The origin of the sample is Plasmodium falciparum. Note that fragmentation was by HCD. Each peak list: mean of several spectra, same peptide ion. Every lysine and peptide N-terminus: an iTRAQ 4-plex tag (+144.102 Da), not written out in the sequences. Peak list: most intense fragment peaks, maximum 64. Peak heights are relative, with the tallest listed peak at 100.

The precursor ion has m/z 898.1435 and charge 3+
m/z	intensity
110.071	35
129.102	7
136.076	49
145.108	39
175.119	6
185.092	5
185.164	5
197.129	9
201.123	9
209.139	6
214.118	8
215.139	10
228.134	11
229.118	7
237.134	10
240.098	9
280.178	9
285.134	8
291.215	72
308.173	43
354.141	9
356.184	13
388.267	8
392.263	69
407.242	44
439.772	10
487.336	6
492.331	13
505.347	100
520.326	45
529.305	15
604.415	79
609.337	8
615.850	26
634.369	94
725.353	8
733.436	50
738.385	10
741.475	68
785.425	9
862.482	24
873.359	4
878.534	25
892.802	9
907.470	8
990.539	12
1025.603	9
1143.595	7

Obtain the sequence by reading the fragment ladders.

The neutral mass calculated from the precursor m/z 898.1435 and charge 3+ is 2691.409 Da.

For the y series, read from the C-terminus and start from water plus a proton (19.018):
y1 291.215: +272.197 = K(+144.10)
y2 392.263: +101.048 = T
y3 505.347: +113.084 = L/I
y4 604.415: +99.068 = V
y5 741.475: +137.060 = H
y6 878.534: +137.059 = H
y7 1025.603: +147.069 = F
Difference between MH+ and the last y ion: 1666.81 = an unassigned stretch

With a proton (1.007) as the starting point, the b ladder from the N-terminus reads:
b1 308.173: +307.166 = Y with the terminal +144.10
b2 407.242: +99.069 = V
b3 520.326: +113.084 = L/I
b4 634.369: +114.043 = N
b5 733.436: +99.067 = V
b6 862.482: +129.046 = E
b7 990.539: +128.057 = Q

Across the two ladders, b 990.539 to the complement of y 1025.603: 677.28 = an unassigned stretch

These steps get as far as YVLNVEQ<677.28>FHHVLTK, leaving the gaps open. L = Leu or Ile.

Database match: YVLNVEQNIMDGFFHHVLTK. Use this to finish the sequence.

677.28 = NIMDGF (calculated 677.284)
Its calculated mass is 2691.409 Da, and the precursor gives 2691.409.

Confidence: very high
Assigned peaks: 110.071 -> immonium H, 136.076 -> immonium Y, 145.108 -> intact tag, 197.129 -> internal LT-H2O, 201.123 -> internal VE-CO, 209.139 -> internal HV-CO, 214.118 -> internal NV, 215.139 -> internal LT, 228.134 -> internal LN, 229.118 -> internal VE, 237.134 -> internal HV, 280.178 -> a1, 285.134 -> internal FH, 291.215 -> y1, 308.173 -> b1, 392.263 -> y2, 407.242 -> b2, 439.772 -> y6^2, 487.336 -> y3-H2O, 492.331 -> a3, 505.347 -> y3, 520.326 -> b3, 604.415 -> y4, 634.369 -> b4, 733.436 -> b5, 738.385 -> y11^2, 741.475 -> y5, 862.482 -> b6, 878.534 -> y6, 907.470 -> y14-NH3^2, 990.539 -> b7, 1025.603 -> y7, 1143.595 -> y18^2